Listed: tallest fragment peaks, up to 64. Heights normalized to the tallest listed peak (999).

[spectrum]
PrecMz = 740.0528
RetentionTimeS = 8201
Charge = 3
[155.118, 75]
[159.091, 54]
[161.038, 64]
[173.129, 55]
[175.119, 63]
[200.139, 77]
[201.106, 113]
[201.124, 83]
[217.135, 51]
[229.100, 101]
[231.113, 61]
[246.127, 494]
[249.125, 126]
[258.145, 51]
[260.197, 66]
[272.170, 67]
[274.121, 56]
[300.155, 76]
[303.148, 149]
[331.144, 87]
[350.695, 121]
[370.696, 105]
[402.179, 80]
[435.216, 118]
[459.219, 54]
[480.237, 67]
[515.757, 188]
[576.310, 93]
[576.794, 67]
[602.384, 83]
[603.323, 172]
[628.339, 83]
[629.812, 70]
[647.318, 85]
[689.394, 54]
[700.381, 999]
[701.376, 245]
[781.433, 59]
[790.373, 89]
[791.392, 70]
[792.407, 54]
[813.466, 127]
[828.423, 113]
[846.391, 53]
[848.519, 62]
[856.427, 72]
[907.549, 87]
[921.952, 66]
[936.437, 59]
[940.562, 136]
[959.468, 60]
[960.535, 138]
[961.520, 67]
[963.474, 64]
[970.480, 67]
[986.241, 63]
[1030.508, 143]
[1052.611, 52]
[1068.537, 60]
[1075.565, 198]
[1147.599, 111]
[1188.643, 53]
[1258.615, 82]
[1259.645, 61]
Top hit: C[Carbamidomethyl]SKPLELMAIDFLPSMLPR
Certainty: 99%
Elemental formula: C99H164N24O27S3; Calculated mass: 2217.1360 Da; Mass error: +0.3 ppm; Explained intensity: 40%; Protein's organism: Nematostella vectensis; Observed mass: 2217.137 Da; Order taken from the database: C1-L7, S15-L17
Peak identities: 175.119 [y1] | 272.170 [y2] | 300.155 [internal AID] | 350.695 [y6 2+] | 480.237 [b8 2+] | 515.757 [b9 2+] | 603.323 [y5] | 629.812 [b11 2+] | 700.381 [y6] | 813.466 [y7] | 828.423 [b7] | 959.468 [b8] | 960.535 [y8] | 1030.508 [b9] | 1075.565 [y9] | 1188.643 [y10] | 1258.615 [b11]

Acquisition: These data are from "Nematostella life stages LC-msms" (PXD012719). The sample material stems from Nematostella vectensis. Protein digestion was performed with trypsin. Precursors were fragmented using HCD; instrument: Q Exactive.